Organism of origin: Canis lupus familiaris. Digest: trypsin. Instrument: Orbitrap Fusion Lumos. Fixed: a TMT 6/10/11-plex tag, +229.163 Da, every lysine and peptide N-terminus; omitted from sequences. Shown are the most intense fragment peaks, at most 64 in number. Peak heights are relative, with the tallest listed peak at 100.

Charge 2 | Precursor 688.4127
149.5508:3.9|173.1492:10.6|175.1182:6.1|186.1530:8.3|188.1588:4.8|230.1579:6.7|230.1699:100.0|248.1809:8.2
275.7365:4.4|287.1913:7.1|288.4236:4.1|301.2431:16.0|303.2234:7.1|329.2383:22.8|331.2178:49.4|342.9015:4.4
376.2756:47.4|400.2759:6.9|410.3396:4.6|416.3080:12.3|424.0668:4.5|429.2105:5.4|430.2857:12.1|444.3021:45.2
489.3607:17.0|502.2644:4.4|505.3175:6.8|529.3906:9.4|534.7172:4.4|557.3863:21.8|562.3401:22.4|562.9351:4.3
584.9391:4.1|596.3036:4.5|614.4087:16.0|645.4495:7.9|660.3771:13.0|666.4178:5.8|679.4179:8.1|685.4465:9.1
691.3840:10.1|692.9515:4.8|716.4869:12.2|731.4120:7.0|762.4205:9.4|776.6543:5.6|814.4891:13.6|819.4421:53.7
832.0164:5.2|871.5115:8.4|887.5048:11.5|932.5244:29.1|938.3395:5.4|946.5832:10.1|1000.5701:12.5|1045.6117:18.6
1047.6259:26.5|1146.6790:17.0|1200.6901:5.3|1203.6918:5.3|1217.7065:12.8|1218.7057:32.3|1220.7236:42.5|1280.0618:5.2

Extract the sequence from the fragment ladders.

Precursor record: m/z 688.4127 | charge 2+ | neutral mass 1374.811 Da.

y-ion series, C-terminus onward, starting at 19.018 (water plus a proton):
y1 376.2756: +357.2578 = K(+229.16)
y2 505.3175: +129.0419 = E
y3 562.3401: +57.0226 = G
y4 691.3840: +129.0439 = E
y5 762.4205: +71.0365 = A
y6 819.4421: +57.0216 = G
y7 932.5244: +113.0823 = L/I
y8 1045.6117: +113.0873 = L/I
Gap from the last y ion to MH+: 330.21 = T with the terminal +229.16

From the N-terminus, the b series, with one proton (1.007) as its origin:
b1 331.2178: +330.2105 = T with the terminal +229.16
b2 444.3021: +113.0843 = L/I
b3 557.3863: +113.0842 = L/I
b4 614.4087: +57.0224 = G
b5 685.4465: +71.0378 = A
b6 814.4891: +129.0426 = E
b7 871.5115: +57.0224 = G
The whole peptide (MH+ - H2O) lies 486.30 above the last b ion, matching a gap that fits E + K(+229.16) (order open)

Answer: the peptide is TIIGAEGEK, with calculated mass 1374.812 Da. The mass differences alone cannot distinguish L from I.

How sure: 99%
Identified fragments:
376.28 → y_1 +K
505.32 → y_2 +E
562.34 → y_3 +G
691.38 → y_4 +E
762.42 → y_5 +A
819.44 → y_6 +G
932.52 → y_7 +I
1045.61 → y_8 +I
331.22 → b_1 +T
444.30 → b_2 +I
557.39 → b_3 +I
614.41 → b_4 +G
685.45 → b_5 +A
814.49 → b_6 +E
871.51 → b_7 +G
303.22 → a_1
416.31 → a_2
529.39 → a_3
230.17 → whole tag